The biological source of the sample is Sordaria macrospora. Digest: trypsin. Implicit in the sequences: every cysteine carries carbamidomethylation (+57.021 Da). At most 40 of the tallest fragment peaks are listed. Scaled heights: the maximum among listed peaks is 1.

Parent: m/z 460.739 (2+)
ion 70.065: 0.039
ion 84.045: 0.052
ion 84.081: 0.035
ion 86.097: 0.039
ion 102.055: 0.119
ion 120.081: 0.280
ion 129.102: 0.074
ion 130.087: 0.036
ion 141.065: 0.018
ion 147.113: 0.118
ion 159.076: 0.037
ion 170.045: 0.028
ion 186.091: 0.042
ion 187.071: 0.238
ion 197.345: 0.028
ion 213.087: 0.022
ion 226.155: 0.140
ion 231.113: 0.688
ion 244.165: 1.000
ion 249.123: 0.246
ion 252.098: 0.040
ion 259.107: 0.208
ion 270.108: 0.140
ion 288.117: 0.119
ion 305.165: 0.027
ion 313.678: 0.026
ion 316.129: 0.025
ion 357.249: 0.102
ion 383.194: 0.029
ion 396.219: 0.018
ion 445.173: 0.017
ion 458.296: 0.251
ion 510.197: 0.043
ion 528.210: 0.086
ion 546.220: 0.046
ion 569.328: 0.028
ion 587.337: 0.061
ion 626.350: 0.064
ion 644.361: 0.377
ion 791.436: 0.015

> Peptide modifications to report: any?
Modifications to report: none.

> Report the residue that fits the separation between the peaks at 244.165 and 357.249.
The distance between the peaks is 113.084, which fits the residue mass of leucine or isoleucine (L/I), 113.084.

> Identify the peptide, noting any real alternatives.
EFGETLPK
Confidence in the match: 99%

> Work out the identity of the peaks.
  70.065 Imm-P
  84.045 Imm-E-H2O
  84.081 Imm-K-NH3
  86.097 Imm-L/I
  102.055 a1
  120.081 Imm-F
  129.102 y1-H2O
  130.087 y1-NH3
  147.113 y1
  159.076 int(GE-CO)
  187.071 int(GE)
  226.155 y2-H2O
  244.165 y2
  249.123 a2
  259.107 b2-H2O
  270.108 int(GET-H2O)
  288.117 int(GET)
  313.678 y6-H2O²⁺
  316.129 b3-H2O
  357.249 y3
  396.219 y7²⁺
  445.173 b4-H2O
  458.296 y4
  546.220 b5-H2O
  569.328 y5-H2O
  587.337 y5
  626.350 y6-H2O
  644.361 y6
  791.436 y7

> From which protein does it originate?
FAD dependent oxidoreductase domain-containing protein (SMACR_02862, A0A8S8ZS38), residues 215 to 222.

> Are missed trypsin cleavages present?
Count: 0.

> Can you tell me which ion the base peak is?
It is y2 at m/z 244.165: the last 2 residues (PK), charge 1+.